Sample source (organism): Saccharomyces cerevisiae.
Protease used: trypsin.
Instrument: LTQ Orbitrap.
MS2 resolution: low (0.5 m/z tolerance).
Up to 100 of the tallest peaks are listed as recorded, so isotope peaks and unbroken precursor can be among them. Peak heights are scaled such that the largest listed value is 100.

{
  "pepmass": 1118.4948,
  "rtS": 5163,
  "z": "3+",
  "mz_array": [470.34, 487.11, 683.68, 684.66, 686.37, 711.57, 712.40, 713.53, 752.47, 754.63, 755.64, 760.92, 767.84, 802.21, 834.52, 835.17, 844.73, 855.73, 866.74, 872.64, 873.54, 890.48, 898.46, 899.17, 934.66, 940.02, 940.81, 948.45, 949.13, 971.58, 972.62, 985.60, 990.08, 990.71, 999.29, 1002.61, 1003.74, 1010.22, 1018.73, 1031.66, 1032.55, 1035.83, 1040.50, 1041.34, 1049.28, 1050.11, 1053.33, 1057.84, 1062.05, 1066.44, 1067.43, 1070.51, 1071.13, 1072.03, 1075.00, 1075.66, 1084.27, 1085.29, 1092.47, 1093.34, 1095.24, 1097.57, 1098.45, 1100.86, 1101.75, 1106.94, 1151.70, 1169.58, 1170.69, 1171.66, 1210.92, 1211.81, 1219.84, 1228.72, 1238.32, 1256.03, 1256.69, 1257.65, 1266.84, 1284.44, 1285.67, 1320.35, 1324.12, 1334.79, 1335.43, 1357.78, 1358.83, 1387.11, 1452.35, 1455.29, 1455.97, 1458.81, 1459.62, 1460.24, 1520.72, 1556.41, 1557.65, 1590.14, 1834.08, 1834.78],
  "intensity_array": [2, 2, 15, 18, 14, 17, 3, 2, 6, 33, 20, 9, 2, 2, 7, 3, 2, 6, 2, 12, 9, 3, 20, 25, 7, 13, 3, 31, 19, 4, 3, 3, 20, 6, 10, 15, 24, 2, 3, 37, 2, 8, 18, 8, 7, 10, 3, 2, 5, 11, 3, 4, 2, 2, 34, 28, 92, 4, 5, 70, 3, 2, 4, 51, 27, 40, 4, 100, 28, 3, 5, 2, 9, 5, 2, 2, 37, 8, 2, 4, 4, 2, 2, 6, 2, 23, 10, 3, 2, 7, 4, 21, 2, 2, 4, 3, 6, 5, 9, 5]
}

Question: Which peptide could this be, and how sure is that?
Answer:
* NQSDHSNWDSIHVFEVTTSPSSPDSFNYR (confidence 99%)

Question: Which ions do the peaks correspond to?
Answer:
| m/z | ion |
|---|---|
| 686.37 | y5 |
| 711.57 | b12^2+ |
| 760.92 | b13^2+ |
| 834.52 | b14^2+ |
| 898.46 | y7 |
| 899.17 | b15^2+ |
| 948.45 | b16^2+ |
| 985.60 | y8 |
| 990.08 | b17-18^2+ |
| 999.29 | b17^2+ |
| 1035.83 | y18^2+ |
| 1040.50 | b18-18^2+ |
| 1066.44 | b9-18 |
| 1084.27 | b19-18^2+ or b9 |
| 1093.34 | b19^2+ |
| 1169.58 | y10 |
| 1170.69 | y10 iso1 |
| 1219.84 | b22-18^2+ |
| 1228.72 | b22^2+ |
| 1256.69 | y11 |
| 1257.65 | y11 iso1 |
| 1284.44 | b11 |
| 1357.78 | y12 |
| 1358.83 | y12 iso1 |
| 1455.29 | y25^2+ |
| 1458.81 | y13 |
| 1459.62 | y13 iso1 |
| 1520.72 | b13 |
| 1556.41 | y27^2+ |
| 1834.08 | y16 |

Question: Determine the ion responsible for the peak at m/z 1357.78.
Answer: What appears at m/z 1357.78 is y12, namely the last 12 residues (TSPSSPDSFNYR), charge 1+.

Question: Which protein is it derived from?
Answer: F-actin-capping protein subunit beta (CAP2, P13517), residues 149 to 177.

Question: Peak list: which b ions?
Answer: b11, b12, b13, b14, b15, b16, b17, b19 and b22.

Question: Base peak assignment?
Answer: That's y10 at m/z 1169.58, in other words the last 10 residues (PSSPDSFNYR), charge 1+.